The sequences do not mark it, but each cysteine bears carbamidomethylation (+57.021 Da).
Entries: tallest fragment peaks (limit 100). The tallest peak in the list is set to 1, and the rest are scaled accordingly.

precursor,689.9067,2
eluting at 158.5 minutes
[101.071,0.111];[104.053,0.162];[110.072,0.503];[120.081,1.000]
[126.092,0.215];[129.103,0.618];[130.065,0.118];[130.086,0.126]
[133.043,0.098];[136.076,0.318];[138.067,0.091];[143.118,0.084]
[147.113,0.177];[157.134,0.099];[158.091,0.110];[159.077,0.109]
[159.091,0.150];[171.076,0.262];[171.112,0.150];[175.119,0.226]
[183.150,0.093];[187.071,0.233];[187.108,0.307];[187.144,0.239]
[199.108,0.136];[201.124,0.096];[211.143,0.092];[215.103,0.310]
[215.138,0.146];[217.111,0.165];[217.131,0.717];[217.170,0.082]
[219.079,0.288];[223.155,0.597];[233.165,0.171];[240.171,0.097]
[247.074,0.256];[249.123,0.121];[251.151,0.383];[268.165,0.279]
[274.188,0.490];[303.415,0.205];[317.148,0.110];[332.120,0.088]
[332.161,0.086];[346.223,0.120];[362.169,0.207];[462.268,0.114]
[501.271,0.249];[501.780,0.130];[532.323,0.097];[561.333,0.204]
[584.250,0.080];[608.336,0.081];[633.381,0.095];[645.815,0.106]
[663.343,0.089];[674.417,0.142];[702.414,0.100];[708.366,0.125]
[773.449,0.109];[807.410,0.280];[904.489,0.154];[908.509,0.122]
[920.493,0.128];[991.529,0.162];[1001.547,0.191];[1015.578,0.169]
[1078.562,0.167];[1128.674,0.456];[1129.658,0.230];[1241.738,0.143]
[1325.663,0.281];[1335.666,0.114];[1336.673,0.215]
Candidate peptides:
1) HILELASILDVR (99%)
Modified residues: none; Formula: C62H107N17O18; Monoisotopic mass: 1377.7980 Da; Error: +0.6 ppm; Intensity explained: 22%; Bond coverage: 7 of 11; Protein: Protein SCAI (SCAI, Q8N9R8); Organism: Homo sapiens; Measured neutral mass: 1377.799 Da; Order taken from the database: E4-L5, S7-D10
Explained peaks:
a(2): 223.16
imm(H): 110.07
y(2): 274.19
y(10): 1128.67
b(2): 251.15
y(1): 175.12
y(9): 1015.58
y(11): 1241.74
b(3)-H2O: 346.22
y(1)-NH3: 158.09
y(7): 773.45
y(6): 702.41

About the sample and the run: Origin (species): Homo sapiens. Experimental condition: material: brain tissue; clinical group: idiopathic Parkinson's disease. The protein sample was treated with trypsin for digestion. MS2 spectra: HCD, acquired on Q Exactive HF.